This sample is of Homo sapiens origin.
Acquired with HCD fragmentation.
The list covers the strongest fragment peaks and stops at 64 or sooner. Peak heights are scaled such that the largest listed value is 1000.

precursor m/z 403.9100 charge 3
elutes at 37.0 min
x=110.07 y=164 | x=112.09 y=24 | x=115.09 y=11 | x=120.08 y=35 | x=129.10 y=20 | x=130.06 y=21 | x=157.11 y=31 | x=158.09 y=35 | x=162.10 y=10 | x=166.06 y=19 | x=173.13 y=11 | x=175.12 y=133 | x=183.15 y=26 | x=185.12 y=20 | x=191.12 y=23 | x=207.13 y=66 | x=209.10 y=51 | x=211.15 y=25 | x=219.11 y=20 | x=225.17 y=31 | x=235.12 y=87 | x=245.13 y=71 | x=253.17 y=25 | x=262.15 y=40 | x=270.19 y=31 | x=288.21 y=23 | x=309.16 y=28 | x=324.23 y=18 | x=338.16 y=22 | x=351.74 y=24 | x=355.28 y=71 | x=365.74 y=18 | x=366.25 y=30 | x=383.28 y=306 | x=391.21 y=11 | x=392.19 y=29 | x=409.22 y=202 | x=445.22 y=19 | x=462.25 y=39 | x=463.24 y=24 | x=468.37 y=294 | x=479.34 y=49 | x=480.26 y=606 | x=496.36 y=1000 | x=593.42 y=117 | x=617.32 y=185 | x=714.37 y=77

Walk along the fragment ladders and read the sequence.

The precursor is at m/z 403.9100, its charge is 3+, and its neutral mass is 1208.708 Da.

y ladder (C-terminus first), start = water + proton (19.018):
y1 175.12: +156.10 = R
y2 262.15: +87.03 = S
y3 409.22: +147.07 = F
y4 480.26: +71.04 = A
y5 617.32: +137.06 = H
y6 714.37: +97.05 = P
What remains between the final y ion and the whole peptide (MH+)? 495.35 = unidentified residues

The b ladder begins at 1.007 (a proton) and is read from the N-terminus:
b2 270.19: +269.18 = a gap that could be L/I + R
b3 383.28: +113.09 = L/I
b4 496.36: +113.08 = L/I
b5 593.42: +97.06 = P

The steps fix {269.18}LLPHAFSR, where a mass stands for residues that they leave open. Read L as L or I.

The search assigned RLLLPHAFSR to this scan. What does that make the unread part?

269.18 Da is RL, whose residues add up to 269.185.
Its calculated mass is 1208.714 Da, and the precursor gives 1208.708.

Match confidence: probable
Fragment ions: b4+ 496.36, y4+ 480.26, b3+ 383.28, a4+ 468.37, y3+ 409.22, y5+ 617.32, immonium H 110.07, y1+ 175.12, b5+ 593.42, int PH 235.12, y6+ 714.37, a3+ 355.28, y2-NH3+ 245.13, int PH-CO 207.13, int HA 209.10, b4-NH3+ 479.34, y2+ 262.15, y4-H2O+ 462.25, y1-NH3+ 158.09, immonium F 120.08, b2+ 270.19, y1-H2O+ 157.11, b3-NH3+ 366.25, y3-NH3+ 392.19, y5++ 309.16, int LP-CO 183.15, int LP 211.15, b2-NH3+ 253.17, y4-NH3+ 463.24, immonium R-NH3 112.09, b5-H2O++ 288.21, int AF-CO 191.12, int AF 219.11, int LLP 324.23, b6++ 365.74, y3-H2O+ 391.21